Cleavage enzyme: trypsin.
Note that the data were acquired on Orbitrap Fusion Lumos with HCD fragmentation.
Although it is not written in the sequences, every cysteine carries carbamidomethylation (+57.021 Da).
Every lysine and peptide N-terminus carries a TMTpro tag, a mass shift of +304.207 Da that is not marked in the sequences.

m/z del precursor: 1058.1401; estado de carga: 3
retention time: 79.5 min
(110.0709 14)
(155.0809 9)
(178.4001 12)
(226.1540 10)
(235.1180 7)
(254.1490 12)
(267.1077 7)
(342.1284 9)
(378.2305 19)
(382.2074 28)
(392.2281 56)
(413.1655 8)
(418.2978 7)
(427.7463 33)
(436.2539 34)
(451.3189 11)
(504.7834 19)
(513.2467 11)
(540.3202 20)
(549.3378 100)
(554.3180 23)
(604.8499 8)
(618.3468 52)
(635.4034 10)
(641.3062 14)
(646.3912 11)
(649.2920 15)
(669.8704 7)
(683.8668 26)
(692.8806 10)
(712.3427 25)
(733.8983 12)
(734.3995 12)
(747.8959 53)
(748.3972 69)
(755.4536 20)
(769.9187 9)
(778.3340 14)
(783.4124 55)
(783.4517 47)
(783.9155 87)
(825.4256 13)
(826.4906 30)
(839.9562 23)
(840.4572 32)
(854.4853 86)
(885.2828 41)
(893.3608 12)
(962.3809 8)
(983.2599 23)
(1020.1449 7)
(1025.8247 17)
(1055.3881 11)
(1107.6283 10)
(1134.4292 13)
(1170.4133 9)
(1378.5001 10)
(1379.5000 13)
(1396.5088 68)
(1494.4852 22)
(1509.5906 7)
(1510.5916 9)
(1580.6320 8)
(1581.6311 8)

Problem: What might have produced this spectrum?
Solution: MLPHAPGVQMQAIPEDAVHEDS(+79.97)GDED (confidence 0.99)

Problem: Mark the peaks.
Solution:
110.0709 → imm H
155.0809 → internal PG
235.1180 → internal PH
254.1490 → internal PGV
267.1077 → internal HE
342.1284 → internal PED
382.2074 → internal PGVQ
392.2281 → b4²⁺
413.1655 → internal PEDA
427.7463 → b5²⁺
436.2539 → b1
504.7834 → b7²⁺
513.2467 → internal PGVQM
549.3378 → b2
554.3180 → b8²⁺
618.3468 → b9²⁺
641.3062 → internal PGVQMQ
646.3912 → b3
649.2920 → internal PEDAVH
683.8668 → b10²⁺
747.8959 → b11²⁺
748.3972 → b11²⁺ M+1
755.4536 → a4
783.4124 → b12²⁺
783.4517 → b4
783.9155 → b12²⁺ M+1
826.4906 → a5
839.9562 → b13²⁺
840.4572 → b13²⁺ M+1
854.4853 → b5
885.2828 → y8-H3PO4
983.2599 → y8
1055.3881 → y10-H3PO4
1107.6283 → b8
1170.4133 → y11-H3PO4
1396.5088 → y13-H3PO4
1494.4852 → y13
1509.5906 → y14-H3PO4
1510.5916 → y14-H3PO4 M+1
1580.6320 → y15-H3PO4
1581.6311 → y15-H3PO4 M+1

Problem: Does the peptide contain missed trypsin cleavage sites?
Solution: No, none.